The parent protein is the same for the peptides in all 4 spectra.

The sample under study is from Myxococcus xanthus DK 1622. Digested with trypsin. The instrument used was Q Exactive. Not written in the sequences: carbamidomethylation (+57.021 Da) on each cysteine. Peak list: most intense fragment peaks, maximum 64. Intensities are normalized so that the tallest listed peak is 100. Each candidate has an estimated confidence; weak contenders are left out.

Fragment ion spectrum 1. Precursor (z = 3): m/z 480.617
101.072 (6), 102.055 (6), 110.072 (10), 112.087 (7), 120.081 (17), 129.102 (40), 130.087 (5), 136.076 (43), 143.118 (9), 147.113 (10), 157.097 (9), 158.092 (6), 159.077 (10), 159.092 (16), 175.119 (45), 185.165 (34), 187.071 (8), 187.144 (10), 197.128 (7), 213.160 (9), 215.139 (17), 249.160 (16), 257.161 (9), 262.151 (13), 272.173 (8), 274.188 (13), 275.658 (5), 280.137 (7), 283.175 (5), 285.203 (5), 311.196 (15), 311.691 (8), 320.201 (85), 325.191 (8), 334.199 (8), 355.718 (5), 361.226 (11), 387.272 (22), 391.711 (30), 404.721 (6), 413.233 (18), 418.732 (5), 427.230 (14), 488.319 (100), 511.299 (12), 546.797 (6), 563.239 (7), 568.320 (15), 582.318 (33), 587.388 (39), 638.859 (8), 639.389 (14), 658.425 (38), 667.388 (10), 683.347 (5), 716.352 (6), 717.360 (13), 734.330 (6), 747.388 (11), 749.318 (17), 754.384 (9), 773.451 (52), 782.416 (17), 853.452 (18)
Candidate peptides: {"RKPEGVDAVTLVR": "almost certain"}
Annotation:
175.12  y1
274.19  y2
387.27  y3
488.32  y4
587.39  y5
658.43  y6
773.45  y7
285.20  b2
511.30  b4
568.32  b5
667.39  b6
334.20  b6++
782.42  b7
391.71  b7++
853.45  b8
427.23  b8++
158.09  y1-NH3
257.16  y2-NH3
275.66  b5-H2O++
325.19  b6-H2O++
639.39  a6
129.10  int GV-CO
157.10  int GV
159.08  int EG-CO
185.17  int LV-CO
187.07  int EG
187.14  int TL-CO
197.13  int TL-H2O
213.16  int LV
215.14  int TL
102.06  immonium E
112.09  immonium R-NH3

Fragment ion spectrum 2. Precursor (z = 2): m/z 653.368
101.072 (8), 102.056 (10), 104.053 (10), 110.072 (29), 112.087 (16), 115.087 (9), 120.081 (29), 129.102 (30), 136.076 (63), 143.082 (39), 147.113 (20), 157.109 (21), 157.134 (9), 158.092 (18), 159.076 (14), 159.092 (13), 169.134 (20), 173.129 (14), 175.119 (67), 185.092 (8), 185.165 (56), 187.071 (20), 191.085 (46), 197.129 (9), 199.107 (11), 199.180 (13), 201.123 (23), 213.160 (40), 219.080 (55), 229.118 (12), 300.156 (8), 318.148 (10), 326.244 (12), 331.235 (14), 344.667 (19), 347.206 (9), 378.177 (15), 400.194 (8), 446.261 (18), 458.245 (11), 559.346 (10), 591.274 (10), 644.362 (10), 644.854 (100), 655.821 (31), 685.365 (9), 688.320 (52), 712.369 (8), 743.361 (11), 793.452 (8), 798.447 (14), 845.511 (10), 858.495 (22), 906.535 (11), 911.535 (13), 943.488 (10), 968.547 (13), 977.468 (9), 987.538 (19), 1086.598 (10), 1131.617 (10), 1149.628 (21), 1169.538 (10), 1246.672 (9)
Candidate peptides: {"RNELATLLGYR": "almost certain"}
Annotation:
175.12  y1
793.45  y7
906.54  y8
1149.63  y10
400.19  b3
685.37  b6
798.45  b7
911.54  b8
968.55  b9
1131.62  b10
157.11  y1-H2O
158.09  y1-NH3
378.18  y3-NH3
644.36  precursor-H2O++
644.85  precursor-NH3++
102.06  immonium E
112.09  immonium R-NH3
136.08  immonium Y
Likely co-fragmented peptide: GELQFDHWGVVPEDTAR, charge 3, m/z 652.65; its peaks: b2 187.07, b3 300.16, y3 347.21, y5 591.27, y9 943.49, b10 1169.54

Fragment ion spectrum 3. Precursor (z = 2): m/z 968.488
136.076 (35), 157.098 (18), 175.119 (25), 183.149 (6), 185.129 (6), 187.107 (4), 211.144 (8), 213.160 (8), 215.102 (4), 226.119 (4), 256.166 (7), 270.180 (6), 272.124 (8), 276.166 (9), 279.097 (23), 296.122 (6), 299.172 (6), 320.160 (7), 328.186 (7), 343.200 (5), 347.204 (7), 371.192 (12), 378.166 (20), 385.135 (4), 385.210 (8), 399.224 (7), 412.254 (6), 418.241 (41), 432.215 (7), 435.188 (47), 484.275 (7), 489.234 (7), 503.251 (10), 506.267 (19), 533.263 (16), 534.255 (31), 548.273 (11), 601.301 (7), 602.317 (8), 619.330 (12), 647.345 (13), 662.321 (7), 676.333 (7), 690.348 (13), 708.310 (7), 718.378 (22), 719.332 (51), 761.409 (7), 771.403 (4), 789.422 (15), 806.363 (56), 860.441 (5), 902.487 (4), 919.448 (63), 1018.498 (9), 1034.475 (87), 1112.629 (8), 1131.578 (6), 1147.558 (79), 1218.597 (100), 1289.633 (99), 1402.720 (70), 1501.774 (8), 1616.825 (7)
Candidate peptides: {"GVYDVLAALDLSGEDAATR": "almost certain"}
Annotation:
175.12  y1
276.17  y2
347.20  y3
418.24  y4
533.26  y5
719.33  y7
806.36  y8
919.45  y9
1034.48  y10
1147.56  y11
1218.60  y12
1289.63  y13
1402.72  y14
1501.77  y15
1616.83  y16
157.10  b2
320.16  b3
435.19  b4
534.26  b5
647.35  b6
718.38  b7
771.40  b8-H2O
185.13  int LA
187.11  int DV-CO
213.16  int VL
215.10  int DV
256.17  int LAA
279.10  int YD
328.19  int DVL
371.19  int AALD
378.17  int VYD
399.22  int DVLA
136.08  immonium Y

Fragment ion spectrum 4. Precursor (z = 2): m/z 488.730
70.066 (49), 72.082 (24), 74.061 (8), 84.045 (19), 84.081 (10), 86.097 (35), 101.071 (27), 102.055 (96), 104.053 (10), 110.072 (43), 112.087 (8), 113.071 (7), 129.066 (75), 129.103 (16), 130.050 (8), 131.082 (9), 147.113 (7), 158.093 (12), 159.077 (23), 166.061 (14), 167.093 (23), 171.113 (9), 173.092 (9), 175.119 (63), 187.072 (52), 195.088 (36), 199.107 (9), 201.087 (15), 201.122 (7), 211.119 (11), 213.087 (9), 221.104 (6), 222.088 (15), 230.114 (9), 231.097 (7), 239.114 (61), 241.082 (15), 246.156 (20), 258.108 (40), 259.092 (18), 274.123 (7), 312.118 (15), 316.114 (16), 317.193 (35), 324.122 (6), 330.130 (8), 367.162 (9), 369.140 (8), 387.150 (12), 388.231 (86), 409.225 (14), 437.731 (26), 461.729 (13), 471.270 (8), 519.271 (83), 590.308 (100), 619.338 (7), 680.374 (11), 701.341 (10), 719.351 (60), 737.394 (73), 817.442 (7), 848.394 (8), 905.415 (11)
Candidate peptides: {"AGEEAMAAAR": "almost certain"}
Annotation:
175.12  y1
246.16  y2
317.19  y3
388.23  y4
519.27  y5
590.31  y6
719.35  y7
848.39  y8
905.42  y9
129.07  b2
258.11  b3
387.15  b4
158.09  y1-NH3
701.34  y7-H2O
369.14  b4-H2O
101.07  a2
230.11  a3
159.08  int GE-CO
173.09  int EA-CO
187.07  int GE
201.09  int EA
231.10  int EE-CO
241.08  int EE-H2O
259.09  int EE
274.12  int AMA
312.12  int EEA-H2O
316.11  int GEE
330.13  int EEA
84.05  immonium E-H2O
102.06  immonium E
104.05  immonium M
112.09  immonium R-NH3

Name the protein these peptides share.
Peptidase, M3 (Thimet oligopeptidase) family (MXAN_5836, Q1D050).

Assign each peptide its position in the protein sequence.
AGEEAMAAAR (60-69), GVYDVLAALDLSGEDAATR (140-158), RNELATLLGYR (282-292), RKPEGVDAVTLVR (575-587).

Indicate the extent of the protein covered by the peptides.
Sequence coverage: 53/687 residues, 8%.